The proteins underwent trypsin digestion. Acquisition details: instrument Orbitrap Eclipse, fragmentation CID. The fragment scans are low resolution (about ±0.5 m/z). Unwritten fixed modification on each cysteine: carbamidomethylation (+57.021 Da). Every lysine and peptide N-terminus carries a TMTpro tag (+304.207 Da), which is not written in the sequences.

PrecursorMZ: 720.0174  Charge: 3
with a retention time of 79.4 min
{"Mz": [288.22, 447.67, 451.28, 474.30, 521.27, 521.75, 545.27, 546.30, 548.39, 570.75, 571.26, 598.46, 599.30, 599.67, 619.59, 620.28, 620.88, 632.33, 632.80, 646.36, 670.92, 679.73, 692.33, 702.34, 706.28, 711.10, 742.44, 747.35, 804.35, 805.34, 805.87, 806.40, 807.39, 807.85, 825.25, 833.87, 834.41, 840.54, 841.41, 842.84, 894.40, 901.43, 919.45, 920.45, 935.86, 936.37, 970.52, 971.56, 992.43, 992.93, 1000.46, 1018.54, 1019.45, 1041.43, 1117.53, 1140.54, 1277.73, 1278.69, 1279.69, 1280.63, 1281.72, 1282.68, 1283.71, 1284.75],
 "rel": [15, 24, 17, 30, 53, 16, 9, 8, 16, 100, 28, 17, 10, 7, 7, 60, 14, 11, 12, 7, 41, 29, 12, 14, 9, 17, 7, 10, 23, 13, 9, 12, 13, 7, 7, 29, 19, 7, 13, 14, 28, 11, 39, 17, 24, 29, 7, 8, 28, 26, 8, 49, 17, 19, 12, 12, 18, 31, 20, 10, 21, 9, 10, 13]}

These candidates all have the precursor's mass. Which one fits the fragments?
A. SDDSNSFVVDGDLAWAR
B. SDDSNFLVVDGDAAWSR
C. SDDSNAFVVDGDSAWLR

The answer is C.

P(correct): 0.99
Peak labels: 288.22 (y2) | 474.30 (y3) | 521.27 (b7(2+)) | 545.27 (y4) | 570.75 (b8(2+)) | 620.28 (b9(2+)) | 632.33 (y5) | 632.80 (y11(2+)) | 706.28 (b11(2+)) | 747.35 (y6) | 804.35 (y7) | 807.39 (b13(2+)) | 833.87 (b14-H2O(2+)) | 842.84 (b14(2+)) | 894.40 (b6) | 901.43 (y8-H2O) | 919.45 (y8) | 920.45 (y8 13C) | 935.86 (b15(2+)) | 992.43 (b16(2+)) | 1000.46 (y9-H2O) | 1018.54 (y9) | 1019.45 (y9 13C) | 1041.43 (b7) | 1117.53 (y10) | 1140.54 (b8)